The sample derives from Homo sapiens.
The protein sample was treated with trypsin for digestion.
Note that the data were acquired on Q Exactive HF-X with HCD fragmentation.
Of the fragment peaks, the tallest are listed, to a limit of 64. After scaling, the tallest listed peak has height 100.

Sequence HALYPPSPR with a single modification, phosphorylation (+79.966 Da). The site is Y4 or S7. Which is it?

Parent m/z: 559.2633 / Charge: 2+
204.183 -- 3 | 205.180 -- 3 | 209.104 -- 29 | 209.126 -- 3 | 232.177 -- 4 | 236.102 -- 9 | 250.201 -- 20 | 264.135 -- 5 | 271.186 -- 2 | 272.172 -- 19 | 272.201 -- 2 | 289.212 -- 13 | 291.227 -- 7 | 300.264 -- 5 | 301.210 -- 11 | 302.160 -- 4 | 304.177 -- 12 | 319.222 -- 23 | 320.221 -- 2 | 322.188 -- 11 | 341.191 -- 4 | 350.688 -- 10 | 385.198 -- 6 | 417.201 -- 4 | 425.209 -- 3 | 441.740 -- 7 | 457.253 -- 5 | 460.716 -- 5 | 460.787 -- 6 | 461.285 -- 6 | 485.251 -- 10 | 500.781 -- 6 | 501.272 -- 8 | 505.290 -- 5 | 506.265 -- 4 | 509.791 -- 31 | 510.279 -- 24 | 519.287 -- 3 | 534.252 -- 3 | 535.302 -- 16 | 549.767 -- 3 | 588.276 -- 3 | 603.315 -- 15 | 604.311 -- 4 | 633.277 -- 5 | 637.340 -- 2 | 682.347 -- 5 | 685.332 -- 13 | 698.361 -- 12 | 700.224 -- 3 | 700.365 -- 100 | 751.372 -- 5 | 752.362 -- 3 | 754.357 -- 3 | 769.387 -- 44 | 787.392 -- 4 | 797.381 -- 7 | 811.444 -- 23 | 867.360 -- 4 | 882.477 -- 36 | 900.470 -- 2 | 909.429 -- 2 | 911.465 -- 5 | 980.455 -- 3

Modified at S7: HALYPPS(+79.97)PR. When tested against b4+ at 485.251 and y5+ at 633.277, the placement at S7 holds and the placement at Y4 does not.

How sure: almost certain
Assignments: 209.10 (b2+), 272.17 (y2+), 304.18 (b3-H2O+), 322.19 (b3+), 341.19 (y3-H3PO4+), 457.25 (a4+), 485.25 (b4+), 510.28 (precursor-H3PO4++), 535.30 (y5-H3PO4+), 633.28 (y5+), 698.36 (y6-H3PO4+), 811.44 (y7-H3PO4+), 882.48 (y8-H3PO4+), 909.43 (y7+), 980.46 (y8+)